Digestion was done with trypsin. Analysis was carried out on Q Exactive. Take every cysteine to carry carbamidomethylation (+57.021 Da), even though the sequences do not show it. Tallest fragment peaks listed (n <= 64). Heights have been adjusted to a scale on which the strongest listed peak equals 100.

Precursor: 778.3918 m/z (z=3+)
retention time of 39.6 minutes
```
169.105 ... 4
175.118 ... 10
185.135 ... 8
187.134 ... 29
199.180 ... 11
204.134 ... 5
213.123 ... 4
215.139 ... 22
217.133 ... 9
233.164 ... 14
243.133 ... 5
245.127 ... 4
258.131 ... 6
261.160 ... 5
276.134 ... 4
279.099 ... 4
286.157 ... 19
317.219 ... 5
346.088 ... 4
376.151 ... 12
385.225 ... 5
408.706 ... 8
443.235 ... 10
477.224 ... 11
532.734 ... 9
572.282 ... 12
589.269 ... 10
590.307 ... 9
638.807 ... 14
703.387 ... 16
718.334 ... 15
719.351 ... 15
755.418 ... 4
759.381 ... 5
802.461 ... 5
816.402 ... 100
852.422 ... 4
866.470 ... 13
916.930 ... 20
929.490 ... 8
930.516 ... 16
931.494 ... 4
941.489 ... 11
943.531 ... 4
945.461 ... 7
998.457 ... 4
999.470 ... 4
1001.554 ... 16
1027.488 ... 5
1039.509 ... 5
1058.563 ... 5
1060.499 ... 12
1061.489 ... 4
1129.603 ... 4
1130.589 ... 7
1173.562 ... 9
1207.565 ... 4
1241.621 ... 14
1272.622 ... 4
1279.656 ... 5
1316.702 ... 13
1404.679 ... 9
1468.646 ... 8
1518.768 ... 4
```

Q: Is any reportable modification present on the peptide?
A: No, nothing to report.

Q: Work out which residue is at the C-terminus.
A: Arginine, symbol R.

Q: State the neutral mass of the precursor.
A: By the relation M = (m/z − 1.00728) × 3, M is 2332.154 Da.

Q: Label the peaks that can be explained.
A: y1 at 175.118 | y4 at 572.282 | y5 at 719.351 | y6 at 816.402 | y6 2+ at 408.706 | y7 at 929.490 | y9 at 1207.565 | b2 at 215.139 | b8 at 866.470 | b11 at 1241.621 | b12 at 1404.679 | b13 2+ at 759.381 | y2-NH3 at 245.127 | internal PYD at 376.151

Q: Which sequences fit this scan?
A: TLLTAHTQPYDYLPFFYSR, probability 0.99

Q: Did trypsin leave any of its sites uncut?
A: There are none.

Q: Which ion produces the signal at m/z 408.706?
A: That's y6 2+ at m/z 408.706, in other words the last 6 residues (PFFYSR), charge 2+.

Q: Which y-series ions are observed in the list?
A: y1, y4, y5, y6, y7 and y9.

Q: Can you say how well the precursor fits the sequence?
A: m/z (calc) = 778.3915; error = +0.3 ppm.